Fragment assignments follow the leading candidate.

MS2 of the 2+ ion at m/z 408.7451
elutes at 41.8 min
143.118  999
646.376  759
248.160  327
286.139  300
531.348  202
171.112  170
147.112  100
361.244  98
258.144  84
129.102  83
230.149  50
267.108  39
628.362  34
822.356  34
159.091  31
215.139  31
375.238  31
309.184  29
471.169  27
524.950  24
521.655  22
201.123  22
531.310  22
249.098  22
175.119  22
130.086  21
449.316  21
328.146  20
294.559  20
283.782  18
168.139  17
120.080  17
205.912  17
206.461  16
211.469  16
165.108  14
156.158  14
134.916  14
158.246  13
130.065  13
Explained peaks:
147.11: y1+ +K
248.16: y2+ +T
361.24: y3+ +I
531.35: y5+ +GL
646.38: y6+ +D
171.11: b2+ +GI
286.14: b3+ +D
129.10: y1-H2O+
130.09: y1-NH3+
230.15: y2-H2O+
628.36: y6-H2O+
143.12: a2+
258.14: a3+
215.14: internal-IT
Rank 1: GIDGLITK
Match confidence: firm, 99%
Monoisotopic mass: 815.4753 Da; Matched intensity: 85%; Bonds covered: 5 of 7; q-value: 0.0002; From protein: Toluene tolerance protein (THSYN_02090, A0A2K8U2Q7); Residues whose order the peaks leave open: G1-I2, G4-L5

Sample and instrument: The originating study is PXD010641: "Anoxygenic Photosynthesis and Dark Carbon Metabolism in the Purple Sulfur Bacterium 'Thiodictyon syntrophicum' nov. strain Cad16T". The material is from Candidatus Thiodictyon syntrophicum str. Cad16. Sample conditions: strain: Cad16T; genome: GCA_002813775.1; material: cells from in situ dialysis bag culture; medium: autotrophic Pfennig's medium II; setting: Lake Cadagno chemocline, in situ. Digestion: trypsin. Instrument: Q Exactive (fragmentation by HCD).